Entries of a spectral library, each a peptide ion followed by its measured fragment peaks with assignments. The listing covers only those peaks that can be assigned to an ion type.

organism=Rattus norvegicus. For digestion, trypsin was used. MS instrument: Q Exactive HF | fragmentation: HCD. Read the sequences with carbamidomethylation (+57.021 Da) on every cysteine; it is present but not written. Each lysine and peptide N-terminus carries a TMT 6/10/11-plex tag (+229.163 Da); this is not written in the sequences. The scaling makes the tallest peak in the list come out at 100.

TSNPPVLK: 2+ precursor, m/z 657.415
#1 230.171	100 (intact tag)
#2 331.217	13 (b1)
#3 376.276	48 (y1)
#4 418.253	11 (b2)
#5 489.364	8 (y2)
#6 532.296	31 (b3)
#7 648.406	9 (precursor-H2O(2+))
#8 648.905	13 (precursor-NH3(2+))
#9 685.492	10 (y4)
#10 782.538	30 (y5)
Confidence: 99%